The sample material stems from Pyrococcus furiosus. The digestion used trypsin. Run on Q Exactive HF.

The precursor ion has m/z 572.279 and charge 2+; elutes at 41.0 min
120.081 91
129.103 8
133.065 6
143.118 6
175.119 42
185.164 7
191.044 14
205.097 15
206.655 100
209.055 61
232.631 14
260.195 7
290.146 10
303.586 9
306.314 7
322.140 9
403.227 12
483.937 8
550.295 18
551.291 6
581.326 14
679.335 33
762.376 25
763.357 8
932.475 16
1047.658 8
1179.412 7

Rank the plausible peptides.
FGLM[+15.9949]EFIDR (confidence 0.99)

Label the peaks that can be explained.
120.08 is Imm-F | 175.12 is y(1) | 205.10 is b(2) | 290.15 is y(2) | 403.23 is y(3) | 550.30 is y(4) | 679.34 is y(5) | 762.38 is y(6)-CH4SO | 932.48 is y(8)-CH4SO

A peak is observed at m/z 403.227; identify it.
Peak m/z 403.227 -> y(3): the last 3 residues (IDR), charge 1+.

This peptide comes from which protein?
Hydrolase related to 2-haloalkanoic acid dehalogenase (PF0165, Q8U4C3), residues 136 to 144.